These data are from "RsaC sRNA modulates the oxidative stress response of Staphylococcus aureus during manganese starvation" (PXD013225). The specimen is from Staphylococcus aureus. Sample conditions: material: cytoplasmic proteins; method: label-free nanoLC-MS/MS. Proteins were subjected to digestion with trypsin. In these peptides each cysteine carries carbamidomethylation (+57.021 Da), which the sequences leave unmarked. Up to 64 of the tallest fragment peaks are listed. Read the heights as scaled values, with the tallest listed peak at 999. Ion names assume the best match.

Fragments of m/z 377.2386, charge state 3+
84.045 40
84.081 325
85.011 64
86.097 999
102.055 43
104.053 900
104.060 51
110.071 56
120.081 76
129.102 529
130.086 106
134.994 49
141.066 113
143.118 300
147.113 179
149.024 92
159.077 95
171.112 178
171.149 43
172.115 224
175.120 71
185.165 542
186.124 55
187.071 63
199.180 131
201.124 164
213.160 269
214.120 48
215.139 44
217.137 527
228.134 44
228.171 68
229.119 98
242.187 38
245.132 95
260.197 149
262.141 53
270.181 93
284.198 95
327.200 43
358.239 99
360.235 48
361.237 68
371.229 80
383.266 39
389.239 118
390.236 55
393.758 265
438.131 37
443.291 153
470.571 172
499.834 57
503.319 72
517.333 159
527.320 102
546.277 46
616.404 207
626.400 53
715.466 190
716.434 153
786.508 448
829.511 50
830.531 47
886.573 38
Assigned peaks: 147.113 = y1, 260.197 = y2, 389.239 = y3, 517.333 = y4, 616.404 = y5, 715.466 = y6, 358.239 = y6 2+, 786.508 = y7, 393.758 = y7 2+, 443.291 = y8 2+, 499.834 = y9 2+, 245.132 = b2, 129.102 = y1-H2O, 130.086 = y1-NH3, 242.187 = y2-H2O, 371.229 = y3-H2O, 217.137 = a2, 143.118 = VA-CO internal, 171.112 = VA internal, 185.165 = LV-CO internal, 213.160 = LV internal, 228.171 = VK internal, 270.181 = VAV internal, 284.198 = LVA internal, 383.266 = LVAV internal, 84.045 = E-H2O immonium, 84.081 = K-NH3 immonium, 86.097 = L/I immonium, 102.055 = E immonium, 104.053 = M immonium
Candidate: MLVAVVKELK (confident)
Chemical formula: C52H96N12O13S
Explained intensity: 74%
Bonds covered: 9 of 9
Protein match: Alanine dehydrogenase 1 (ald1, P63478)
Position in protein: 1-10
Taxon: Staphylococcus aureus
Precursor neutral mass: 1128.694 Da
Probable co-eluting peptide: ADLLNVLKDK [z=3] - 187.071 = b2, 262.141 = y2, 390.236 = y3, 503.319 = y4, 716.434 = y6, 829.511 = y7